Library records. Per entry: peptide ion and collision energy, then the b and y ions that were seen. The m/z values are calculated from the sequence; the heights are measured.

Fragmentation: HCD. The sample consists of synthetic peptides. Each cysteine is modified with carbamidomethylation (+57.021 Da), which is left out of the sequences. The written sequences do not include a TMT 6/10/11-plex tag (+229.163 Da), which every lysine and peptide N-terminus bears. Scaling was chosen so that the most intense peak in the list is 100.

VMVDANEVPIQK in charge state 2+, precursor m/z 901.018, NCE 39
329.239	60	b(1)
376.276	37	y(1)
460.279	50	b(2)
504.334	33	y(2)
559.348	22	b(3)
617.418	5	y(3)
674.374	49	b(4)
714.471	100	y(4)
745.412	13	b(5)
813.540	10	y(5)
859.455	18	b(6)
942.582	3	y(6)
988.497	41	b(7)
1056.625	3	y(7)
1087.566	20	b(8)
1127.662	5	y(8)
1184.618	1	b(9)
1242.689	3	y(9)
1297.702	1	b(10)
1341.758	2	y(10)
1472.798	2	y(11)

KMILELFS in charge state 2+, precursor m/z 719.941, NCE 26
253.118	7	y(2)
472.822	10	b(4)^2
537.343	46	b(5)^2
587.428	2	b(1)
593.885	100	b(6)^2
667.420	83	b(7)^2
718.469	1	b(2)
831.553	2	b(3)
944.637	2	b(4)
1073.679	5	b(5)
1186.763	4	b(6)

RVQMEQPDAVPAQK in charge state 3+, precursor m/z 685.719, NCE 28
336.716	60	y(4)^2
376.276	8	y(1)
386.250	4	y(5)^2
437.244	7	b(5)^2
501.274	15	b(6)^2
504.334	10	y(2)
527.808	2	y(8)^2
549.800	1	b(7)^2
575.371	10	y(3)
607.313	48	b(8)^2
642.832	70	b(9)^2
672.424	100	y(4)
692.366	88	b(10)^2
740.893	1	b(11)^2
771.493	3	y(5)
776.411	2	b(12)^2
842.530	4	y(6)
873.481	2	b(5)
1001.540	4	b(6)
1054.609	2	y(8)
1213.620	1	b(8)
1284.657	3	b(9)
1383.725	6	b(10)

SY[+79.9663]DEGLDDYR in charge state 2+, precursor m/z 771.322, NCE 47
175.119	39	y(1)
317.202	11	b(1)
338.182	100	y(2)
453.209	10	y(3)
560.232	3	b(2)
568.236	1	y(4)
675.259	19	b(3)
738.342	4	y(6)
804.301	4	b(4)
861.323	8	b(5)
867.384	4	y(7)
1089.434	1	b(7)

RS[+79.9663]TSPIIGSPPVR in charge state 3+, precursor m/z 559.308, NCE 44
175.119	100	y(1)
193.639	31	b(1)^2
234.650	6	y(4)^2
274.187	7	y(2)
277.138	33	b(2)^2
371.240	17	y(3)
386.271	17	b(1)
468.293	49	y(4)
476.247	9	b(6)^2
555.325	16	y(5)
561.299	8	b(8)^2
612.346	77	y(6)
725.430	46	y(7)
838.515	7	y(8)
935.567	13	y(9)
1022.599	3	y(10)

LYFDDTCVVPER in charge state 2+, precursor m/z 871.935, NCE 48
175.119	100	y(1)
304.162	6	y(2)
343.254	82	b(1)
401.214	43	y(3)
500.283	9	y(4)
506.318	37	b(2)
599.351	4	y(5)
653.386	11	b(3)
759.382	4	y(6)
768.413	20	b(4)
860.429	11	y(7)
883.440	31	b(5)
975.456	5	y(8)
984.488	5	b(6)
1090.483	1	y(9)
1144.518	3	b(7)
1237.552	1	y(10)

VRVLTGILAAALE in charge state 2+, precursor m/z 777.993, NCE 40
148.060	8	y(1)
261.145	11	y(2)
329.239	1	b(1)
428.284	11	b(6)^2
484.826	31	b(7)^2
541.368	79	b(8)^2
576.887	100	b(9)^2
612.406	50	b(10)^2
647.924	8	b(11)^2
855.561	6	b(6)
968.645	14	b(7)
1081.729	6	b(8)
1152.767	5	b(9)
1223.804	5	b(10)
1294.841	3	b(11)

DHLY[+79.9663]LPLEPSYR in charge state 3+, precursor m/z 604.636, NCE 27
175.119	2	y(1)
241.632	1	b(2)^2
261.637	4	y(4)^2
298.174	7	b(3)^2
345.197	1	b(1)
419.689	100	b(4)^2
425.214	1	y(3)
431.227	43	y(7)^2
476.231	78	b(5)^2
482.256	16	b(2)
487.769	7	y(8)^2
522.267	41	y(4)
524.757	15	b(6)^2
581.299	11	b(7)^2
595.340	5	b(3)
645.820	10	b(8)^2
651.310	23	y(5)
665.826	3	y(10)^2
764.394	9	y(6)
838.370	8	b(4)
861.446	42	y(7)
951.454	20	b(5)
974.531	6	y(8)
1217.560	2	y(9)